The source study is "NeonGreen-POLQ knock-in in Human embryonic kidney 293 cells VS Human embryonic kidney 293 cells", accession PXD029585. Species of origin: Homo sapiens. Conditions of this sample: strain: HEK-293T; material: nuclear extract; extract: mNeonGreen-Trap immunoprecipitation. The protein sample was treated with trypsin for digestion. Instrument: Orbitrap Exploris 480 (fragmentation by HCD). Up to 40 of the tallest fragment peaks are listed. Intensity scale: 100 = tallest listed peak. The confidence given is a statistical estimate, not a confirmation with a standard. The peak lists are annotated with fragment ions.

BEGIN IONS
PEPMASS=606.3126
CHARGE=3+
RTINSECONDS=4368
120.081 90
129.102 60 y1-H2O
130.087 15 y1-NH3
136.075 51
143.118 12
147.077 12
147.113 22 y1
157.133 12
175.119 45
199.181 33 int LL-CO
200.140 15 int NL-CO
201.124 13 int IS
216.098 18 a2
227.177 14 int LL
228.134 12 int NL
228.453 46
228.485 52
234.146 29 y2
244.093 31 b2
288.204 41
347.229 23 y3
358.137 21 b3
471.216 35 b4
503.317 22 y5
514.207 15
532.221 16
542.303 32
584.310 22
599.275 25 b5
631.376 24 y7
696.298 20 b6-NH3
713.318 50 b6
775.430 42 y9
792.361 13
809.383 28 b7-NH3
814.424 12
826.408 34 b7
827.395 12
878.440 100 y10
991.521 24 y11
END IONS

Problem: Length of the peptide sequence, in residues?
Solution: It contains 18 residues.

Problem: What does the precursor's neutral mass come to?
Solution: 1815.916 Da, which is the difference m/z − 1.00728 multiplied by 3.

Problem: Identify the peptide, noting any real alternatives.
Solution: NENLQNLLCGSGAGVISK, confident, 99%

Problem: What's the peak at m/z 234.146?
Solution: The identity of the m/z 234.146 peak is y2: the last 2 residues (SK), charge 1+.

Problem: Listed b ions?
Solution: b2, b3, b4, b5, b6 and b7.

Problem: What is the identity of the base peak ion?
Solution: m/z 878.440 corresponds to y10, i.e. the last 10 residues (CGSGAGVISK), charge 1+.